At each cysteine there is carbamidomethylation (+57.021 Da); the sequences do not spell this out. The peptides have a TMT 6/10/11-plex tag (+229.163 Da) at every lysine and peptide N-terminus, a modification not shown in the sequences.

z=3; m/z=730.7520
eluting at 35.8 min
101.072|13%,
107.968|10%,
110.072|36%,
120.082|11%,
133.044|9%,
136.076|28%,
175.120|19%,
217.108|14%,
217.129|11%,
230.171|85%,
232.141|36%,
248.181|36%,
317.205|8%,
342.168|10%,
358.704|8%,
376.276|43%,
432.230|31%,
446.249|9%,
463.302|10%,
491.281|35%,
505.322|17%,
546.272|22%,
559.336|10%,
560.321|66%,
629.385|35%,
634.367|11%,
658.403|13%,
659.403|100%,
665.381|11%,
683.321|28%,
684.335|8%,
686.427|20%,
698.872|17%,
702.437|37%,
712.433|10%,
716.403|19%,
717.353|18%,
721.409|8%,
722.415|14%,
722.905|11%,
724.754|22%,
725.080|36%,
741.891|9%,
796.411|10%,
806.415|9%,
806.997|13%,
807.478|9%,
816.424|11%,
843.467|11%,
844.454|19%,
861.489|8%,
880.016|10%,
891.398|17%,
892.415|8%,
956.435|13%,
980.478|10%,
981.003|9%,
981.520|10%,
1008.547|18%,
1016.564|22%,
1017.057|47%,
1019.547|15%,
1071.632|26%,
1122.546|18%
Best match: SDQW[+15.9949]KPLNLEEK
Estimated confidence: 75%
Alternative assignments: none found
Neutral mass: 2189.234 Da
Annotated peaks: 230.171 is whole tag; 560.321 is b5^2; 376.276 is y1; 725.080 is p-NH3^3; 432.230 is b2; 1071.632 is y7; 724.754 is p-H2O^3; 844.454 is y5-NH3; 505.322 is y2; 722.415 is b8^2; 806.997 is y9-H2O^2; 101.072 is Q immonium; 634.367 is y3; 843.467 is b10^2; 665.381 is b7^2; 880.016 is y10^2; 807.478 is y9-NH3^2; 861.489 is y5; 317.205 is b1

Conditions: Species of origin: Rattus norvegicus. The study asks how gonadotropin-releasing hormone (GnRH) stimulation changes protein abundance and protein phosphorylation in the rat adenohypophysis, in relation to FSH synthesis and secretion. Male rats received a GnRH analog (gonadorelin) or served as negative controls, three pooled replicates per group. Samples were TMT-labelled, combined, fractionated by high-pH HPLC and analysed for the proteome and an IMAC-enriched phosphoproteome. The sample: material: adenohypophysis; multiplexed conditions: negative control and GnRH (gonadorelin) treated. Proteolytic enzyme: trypsin. Precursors were fragmented using HCD; instrument: Q Exactive HF.